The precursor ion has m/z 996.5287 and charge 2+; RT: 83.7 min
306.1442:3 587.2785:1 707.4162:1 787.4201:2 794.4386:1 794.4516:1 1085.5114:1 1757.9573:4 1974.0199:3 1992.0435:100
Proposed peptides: {"SFAIGETEHLLSYGINLK": 0.90}
Formula: C91H142N22O28; Theoretical neutral mass: 1991.0364 Da; Precursor error: +3.2 ppm; Neutral mass: 1991.043 Da; Stretches of unproven order: S1-F2, G5-L10, Y13-K18
What each peak is:
306.1442 3 b3
587.2785 1 b6-H2O
707.4162 1 y6
787.4201 2 y14++
794.4386 1 y7
794.4516 1 none
1085.5114 1 b10
1757.9573 4 y16
1974.0199 3 none
1992.0435 100 prec

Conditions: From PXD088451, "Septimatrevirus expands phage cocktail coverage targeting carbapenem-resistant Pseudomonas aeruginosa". The proteins had been digested by trypsin. Spectra from timsTOF HT.